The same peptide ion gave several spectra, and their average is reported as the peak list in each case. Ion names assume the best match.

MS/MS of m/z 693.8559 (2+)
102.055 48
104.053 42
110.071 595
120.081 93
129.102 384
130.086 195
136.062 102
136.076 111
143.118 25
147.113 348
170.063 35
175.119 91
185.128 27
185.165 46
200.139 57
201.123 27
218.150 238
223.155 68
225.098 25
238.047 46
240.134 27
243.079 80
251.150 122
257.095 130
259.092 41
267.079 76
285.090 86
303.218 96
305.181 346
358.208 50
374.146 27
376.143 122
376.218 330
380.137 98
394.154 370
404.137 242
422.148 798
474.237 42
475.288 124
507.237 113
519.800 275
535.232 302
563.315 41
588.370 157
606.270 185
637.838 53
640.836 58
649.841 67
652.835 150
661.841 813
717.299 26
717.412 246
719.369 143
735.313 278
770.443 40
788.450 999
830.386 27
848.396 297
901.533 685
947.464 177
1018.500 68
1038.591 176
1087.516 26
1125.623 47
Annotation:
147.11	y1 +K
218.15	y2 +A
305.18	y3 +S
376.22	y4 +A
475.29	y5 +V
588.37	y6 +L
717.41	y7 +E
788.45	y8 +A
901.53	y9 +L
1038.59	y10 +H
519.80	y10(2+)
1125.62	y11 +S
563.32	y11(2+)
129.10	y1-18
130.09	y1-17
200.14	y2-18
201.12	y2-17
358.21	y4-18
770.44	y8-18
185.13	int LA
223.16	int HL-28
225.10	int SH
251.15	int HL
102.06	immonium E
104.05	immonium M
110.07	immonium H
Possible peptides:
1. NM(ox)SHLAELVASAK, 0.99
Matched intensity: 51%; Bonds covered: 11 of 12; Stretches of unproven order: N1-M2

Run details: Species: Escherichia coli. Method used for fragmentation: HCD.